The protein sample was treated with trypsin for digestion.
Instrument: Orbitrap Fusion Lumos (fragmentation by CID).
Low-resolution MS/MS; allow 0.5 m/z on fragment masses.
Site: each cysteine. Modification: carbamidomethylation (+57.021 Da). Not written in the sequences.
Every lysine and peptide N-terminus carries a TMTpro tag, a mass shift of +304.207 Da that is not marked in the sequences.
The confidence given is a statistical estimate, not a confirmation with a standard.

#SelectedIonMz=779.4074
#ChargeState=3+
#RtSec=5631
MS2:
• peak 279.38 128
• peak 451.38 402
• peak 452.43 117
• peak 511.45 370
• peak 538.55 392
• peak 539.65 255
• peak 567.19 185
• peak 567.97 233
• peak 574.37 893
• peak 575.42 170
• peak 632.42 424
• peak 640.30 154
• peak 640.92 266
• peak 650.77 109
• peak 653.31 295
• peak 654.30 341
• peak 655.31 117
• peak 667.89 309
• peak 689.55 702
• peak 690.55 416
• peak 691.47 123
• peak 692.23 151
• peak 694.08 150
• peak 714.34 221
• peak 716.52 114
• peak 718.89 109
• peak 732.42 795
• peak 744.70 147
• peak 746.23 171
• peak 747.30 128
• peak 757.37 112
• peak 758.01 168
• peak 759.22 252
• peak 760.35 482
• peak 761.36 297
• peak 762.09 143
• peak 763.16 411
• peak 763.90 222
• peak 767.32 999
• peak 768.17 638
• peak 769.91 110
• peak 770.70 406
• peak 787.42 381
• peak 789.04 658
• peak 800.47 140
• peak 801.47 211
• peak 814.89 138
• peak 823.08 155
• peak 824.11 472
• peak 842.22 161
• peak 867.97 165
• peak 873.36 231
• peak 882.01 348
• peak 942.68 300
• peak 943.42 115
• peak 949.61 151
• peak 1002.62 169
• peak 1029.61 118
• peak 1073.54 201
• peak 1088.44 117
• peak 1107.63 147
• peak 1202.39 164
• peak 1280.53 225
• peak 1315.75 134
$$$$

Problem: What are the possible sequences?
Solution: AGPWAPHLEAELWPSQSR, probability 0.99

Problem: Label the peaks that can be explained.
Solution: 511.45 = b7++, 567.97 = b8++, 574.37 = y5, 575.42 = y5 iso1, 632.42 = b9++, 654.30 = y17+++, 667.89 = b10++, 716.52 = b4, 732.42 = b11++, 760.35 = y6, 761.36 = y6 iso1, 787.42 = b5, 789.04 = b12++, 873.36 = y7, 882.01 = b13++, 1002.62 = y8, 1073.54 = y9, 1202.39 = y10, 1315.75 = y11